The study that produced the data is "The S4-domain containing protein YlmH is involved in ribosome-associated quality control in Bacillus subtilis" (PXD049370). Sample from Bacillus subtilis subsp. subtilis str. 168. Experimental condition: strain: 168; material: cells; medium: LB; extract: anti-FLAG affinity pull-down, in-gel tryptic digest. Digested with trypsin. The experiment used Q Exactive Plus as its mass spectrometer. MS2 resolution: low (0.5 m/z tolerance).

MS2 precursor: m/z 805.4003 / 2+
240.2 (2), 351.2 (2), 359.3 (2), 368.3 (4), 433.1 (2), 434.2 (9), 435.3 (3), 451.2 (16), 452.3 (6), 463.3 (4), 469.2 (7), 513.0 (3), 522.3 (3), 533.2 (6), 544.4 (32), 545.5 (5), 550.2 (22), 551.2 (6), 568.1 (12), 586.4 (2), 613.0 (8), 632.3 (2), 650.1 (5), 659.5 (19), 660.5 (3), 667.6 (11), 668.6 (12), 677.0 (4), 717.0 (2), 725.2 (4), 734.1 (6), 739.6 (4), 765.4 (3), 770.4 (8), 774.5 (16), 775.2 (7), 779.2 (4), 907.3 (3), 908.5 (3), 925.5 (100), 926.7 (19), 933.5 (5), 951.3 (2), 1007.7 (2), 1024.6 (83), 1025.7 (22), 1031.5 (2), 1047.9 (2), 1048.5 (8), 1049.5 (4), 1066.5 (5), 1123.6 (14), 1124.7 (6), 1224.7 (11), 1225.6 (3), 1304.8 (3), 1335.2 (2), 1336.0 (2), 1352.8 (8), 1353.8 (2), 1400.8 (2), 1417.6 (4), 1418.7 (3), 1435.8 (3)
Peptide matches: {"[Acetyl]-TNQTVVHEDNAAIR": "medium"}
Precursor neutral mass: 1608.786 Da
Labelled peaks:
y3 359.3
y5 544.4
y6 659.5
y8 925.5
y8^2 463.3
y9 1024.6
y9^2 513.0
y10 1123.6
y11 1224.7
y11^2 613.0
y12 1352.8
y12^2 677.0
y13^2 734.1
b5 586.4
b9 1066.5
b13 1435.8
y7-18 770.4
y8-17 908.5
b2-18 240.2
b3-18 368.3
b4-18 469.2
b8-18 933.5
b9-18 1048.5
b12-18 1304.8
y5+i 545.5
y6+i 660.5
y8+i 926.7
y9+i 1025.7
y10+i 1124.7
y11+i 1225.6
y12+i 1353.8